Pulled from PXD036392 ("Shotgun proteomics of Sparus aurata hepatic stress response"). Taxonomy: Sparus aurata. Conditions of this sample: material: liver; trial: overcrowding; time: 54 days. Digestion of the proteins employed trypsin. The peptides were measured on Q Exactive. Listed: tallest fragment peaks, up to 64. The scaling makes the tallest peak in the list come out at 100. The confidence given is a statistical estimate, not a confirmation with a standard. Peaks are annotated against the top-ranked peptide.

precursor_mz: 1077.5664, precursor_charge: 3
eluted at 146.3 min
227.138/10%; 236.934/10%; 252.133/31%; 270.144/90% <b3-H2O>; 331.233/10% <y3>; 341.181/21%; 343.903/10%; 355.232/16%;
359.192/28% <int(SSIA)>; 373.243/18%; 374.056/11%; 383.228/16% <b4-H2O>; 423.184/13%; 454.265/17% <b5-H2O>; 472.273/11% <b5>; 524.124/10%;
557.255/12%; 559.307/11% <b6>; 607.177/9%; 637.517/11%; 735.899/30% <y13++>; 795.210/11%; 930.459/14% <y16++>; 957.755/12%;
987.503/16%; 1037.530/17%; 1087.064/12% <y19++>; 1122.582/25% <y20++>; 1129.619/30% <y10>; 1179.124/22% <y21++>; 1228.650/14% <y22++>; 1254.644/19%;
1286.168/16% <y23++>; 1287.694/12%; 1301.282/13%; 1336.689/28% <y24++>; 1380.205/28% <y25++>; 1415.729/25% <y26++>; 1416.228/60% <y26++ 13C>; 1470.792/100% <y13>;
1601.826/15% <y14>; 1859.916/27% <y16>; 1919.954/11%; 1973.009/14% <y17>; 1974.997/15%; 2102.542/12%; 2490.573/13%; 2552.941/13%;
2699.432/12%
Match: LSSIASTDVLATVLEEMPPFPERESSILAK, 90%
Molecular formula: C143H236N34O48S | Bond coverage: 14 of 29 | Protein's organism: Sparus aurata | Neutral mass: 3229.677 Da | Residues the ladder does not order: L1-I4, T12-V13, P18-F20, P21-I27, L28-K30